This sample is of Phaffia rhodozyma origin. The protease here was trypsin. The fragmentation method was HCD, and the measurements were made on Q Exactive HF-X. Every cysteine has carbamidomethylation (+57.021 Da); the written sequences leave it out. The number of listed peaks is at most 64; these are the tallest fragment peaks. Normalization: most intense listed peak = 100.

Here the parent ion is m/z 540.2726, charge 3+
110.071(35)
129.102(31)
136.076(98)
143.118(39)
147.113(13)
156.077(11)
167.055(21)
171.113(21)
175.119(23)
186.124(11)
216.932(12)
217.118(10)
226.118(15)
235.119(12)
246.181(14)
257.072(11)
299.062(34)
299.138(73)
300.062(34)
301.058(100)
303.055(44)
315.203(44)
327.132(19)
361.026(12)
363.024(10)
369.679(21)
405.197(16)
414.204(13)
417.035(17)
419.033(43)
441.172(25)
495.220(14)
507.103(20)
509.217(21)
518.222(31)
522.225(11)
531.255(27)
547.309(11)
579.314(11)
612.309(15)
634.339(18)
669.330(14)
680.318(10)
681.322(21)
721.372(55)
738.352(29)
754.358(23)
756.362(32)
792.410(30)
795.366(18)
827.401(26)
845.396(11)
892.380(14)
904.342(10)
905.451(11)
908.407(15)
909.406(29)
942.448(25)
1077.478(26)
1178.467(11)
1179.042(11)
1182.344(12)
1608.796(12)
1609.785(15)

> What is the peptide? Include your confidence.
TARPADGSAASSTAEVK
Probability: 0.99

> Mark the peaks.
y1 +K = 147.113, y2 +V = 246.181, y5 +TAE = 547.309, y6 +S = 634.339, y7 +S = 721.372, y8 +A = 792.410, b6 = 612.309, b7 +G = 669.330, b8 +S = 756.362, b9 +A = 827.401, b9²⁺ = 414.204, y1-H2O = 129.102, b8-H2O = 738.352, b8-H2O²⁺ = 369.679, b9-H2O²⁺ = 405.197

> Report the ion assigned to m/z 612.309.
The peak at m/z 612.309 is the ion b6, which here means the first 6 residues (TARPAD), charge 1+.

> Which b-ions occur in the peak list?
b6, b7, b8 and b9.

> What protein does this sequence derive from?
Uncharacterized conserved protein (A0A0F7SEH2), residues 380 to 396.

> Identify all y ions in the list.
y1, y2, y5, y6, y7 and y8.